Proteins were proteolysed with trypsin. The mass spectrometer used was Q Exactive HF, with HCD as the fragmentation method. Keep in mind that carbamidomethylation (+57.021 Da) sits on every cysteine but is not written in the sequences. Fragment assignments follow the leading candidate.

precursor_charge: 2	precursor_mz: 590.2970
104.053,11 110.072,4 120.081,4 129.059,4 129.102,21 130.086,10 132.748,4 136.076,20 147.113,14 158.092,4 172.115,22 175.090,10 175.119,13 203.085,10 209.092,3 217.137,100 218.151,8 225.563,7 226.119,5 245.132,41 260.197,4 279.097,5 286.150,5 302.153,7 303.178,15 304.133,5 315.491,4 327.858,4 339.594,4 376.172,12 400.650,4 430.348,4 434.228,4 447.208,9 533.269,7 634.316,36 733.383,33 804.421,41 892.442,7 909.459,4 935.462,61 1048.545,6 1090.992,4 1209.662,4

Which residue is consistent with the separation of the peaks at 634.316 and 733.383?
Peak-to-peak difference 99.067; matches valine (V), residue mass 99.068.

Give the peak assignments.
m/z 175.12: y1 +R
m/z 303.18: y2 +Q
m/z 533.27: y4 +TE
m/z 634.32: y5 +T
m/z 733.38: y6 +V
m/z 804.42: y7 +A
m/z 935.46: y8 +M
m/z 1048.55: y9 +I
m/z 245.13: b2 +MI
m/z 376.17: b3 +M
m/z 447.21: b4 +A
m/z 158.09: y1-NH3
m/z 286.15: y2-NH3
m/z 217.14: a2
m/z 175.09: MA-CO internal
m/z 203.09: MA internal
m/z 302.15: MAV internal
m/z 104.05: imm. M

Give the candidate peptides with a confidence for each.
MIMAVTTEQR (prob. 0.99)